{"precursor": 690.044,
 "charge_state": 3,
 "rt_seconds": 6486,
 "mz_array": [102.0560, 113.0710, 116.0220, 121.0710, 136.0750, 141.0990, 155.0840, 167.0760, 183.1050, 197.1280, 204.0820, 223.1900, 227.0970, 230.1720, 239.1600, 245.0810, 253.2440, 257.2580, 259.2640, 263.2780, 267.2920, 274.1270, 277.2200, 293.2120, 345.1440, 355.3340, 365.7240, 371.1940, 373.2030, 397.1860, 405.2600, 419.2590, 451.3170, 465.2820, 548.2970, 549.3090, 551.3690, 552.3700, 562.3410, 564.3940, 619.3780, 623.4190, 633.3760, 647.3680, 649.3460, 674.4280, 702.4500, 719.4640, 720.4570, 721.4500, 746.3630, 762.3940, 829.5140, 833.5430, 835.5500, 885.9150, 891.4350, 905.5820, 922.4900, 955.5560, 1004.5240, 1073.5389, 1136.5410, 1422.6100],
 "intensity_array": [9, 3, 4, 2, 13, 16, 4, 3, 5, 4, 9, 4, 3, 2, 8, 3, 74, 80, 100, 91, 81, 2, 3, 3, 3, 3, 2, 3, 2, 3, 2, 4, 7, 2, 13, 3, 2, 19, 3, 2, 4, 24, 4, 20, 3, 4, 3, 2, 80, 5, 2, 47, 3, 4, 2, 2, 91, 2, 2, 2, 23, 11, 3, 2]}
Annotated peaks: 102.0560 imm. E, 419.2590 b1, 451.3170 y1, 548.2970 b2, 552.3700 y2, 619.3780 a3, 647.3680 b3, 702.4500 y4-H2O, 720.4570 y4, 762.3940 b4, 833.5430 y5, 891.4350 b5, 1004.5240 b6
Candidate peptides:
#1 (+304.21)-NEVDEIC(+57.02)ALPATK(+304.21) [99%]
Molecular formula: C77[13C]14H152N18[15N]4O29S
Intensity explained: 34%
Bonds covered: 10 of 12
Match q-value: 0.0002
Precursor neutral mass: 2067.110 Da

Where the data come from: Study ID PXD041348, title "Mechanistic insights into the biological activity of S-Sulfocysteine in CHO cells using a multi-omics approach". The sample material stems from Cricetulus griseus. The sample: run type: fraction series; strain: CHO-K1 GS; material: cells; extract: tryptic peptides, high pH reversed-phase fraction; fraction: fraction 2. Digestion of the proteins employed trypsin. Data acquired on timsTOF Pro.